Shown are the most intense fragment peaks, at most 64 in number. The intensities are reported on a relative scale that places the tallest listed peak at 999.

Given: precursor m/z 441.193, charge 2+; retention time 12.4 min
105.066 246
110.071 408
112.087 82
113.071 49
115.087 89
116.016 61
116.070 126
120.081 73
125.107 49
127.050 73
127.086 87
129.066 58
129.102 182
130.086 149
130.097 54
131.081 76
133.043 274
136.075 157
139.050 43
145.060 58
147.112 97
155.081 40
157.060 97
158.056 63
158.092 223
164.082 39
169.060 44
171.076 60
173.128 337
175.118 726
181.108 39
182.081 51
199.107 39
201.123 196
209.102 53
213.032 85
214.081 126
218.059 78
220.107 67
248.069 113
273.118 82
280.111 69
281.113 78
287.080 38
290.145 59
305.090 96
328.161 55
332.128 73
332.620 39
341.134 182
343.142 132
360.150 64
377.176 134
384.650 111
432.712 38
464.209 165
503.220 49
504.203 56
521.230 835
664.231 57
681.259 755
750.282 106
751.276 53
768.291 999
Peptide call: ISC[+57.0215]GSSDR
Confidence: very strong
Modifications: carbamidomethylation on C3
Formula: C32H56N12O15S
Monoisotopic mass: 880.3709 Da
Matched intensity: 67%
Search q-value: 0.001
Precursor neutral mass: 880.371 Da
Fragment ions: 768.291 is y7, 521.230 is y5, 681.259 is y6, 175.118 is y1, 173.128 is a2, 133.043 is imm(C(cam)), 158.092 is y1-NH3, 201.123 is b2, 341.134 is y6 2+, 464.209 is y4, 377.176 is y3, 343.142 is b3-H2O, 248.069 is internal-SC[+57.0215], 384.650 is y7 2+, 750.282 is y7-H2O, 305.090 is internal-SC[+57.0215]G, 273.118 is y2-NH3, 112.087 is imm(R-NH3), 218.059 is internal-C[+57.0215]G, 127.050 is internal-GS-H2O, 332.128 is y6-H2O 2+, 360.150 is y3-NH3, 290.145 is y2, 145.060 is internal-GS, 664.231 is y6-NH3, 504.203 is y5-NH3, 503.220 is y5-H2O, 332.620 is y6-NH3 2+, 287.080 is internal-SC[+57.0215]G-H2O

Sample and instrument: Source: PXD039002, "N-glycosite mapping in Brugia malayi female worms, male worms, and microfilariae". Derived from Brugia malayi. The sample: material: microfilariae; time: microfilariae; treatment: PNGase F deglycosylation in 18O water; extract: total tryptic peptides (no enrichment). Digestion was done with trypsin. MS2 spectra: HCD, acquired on Q Exactive.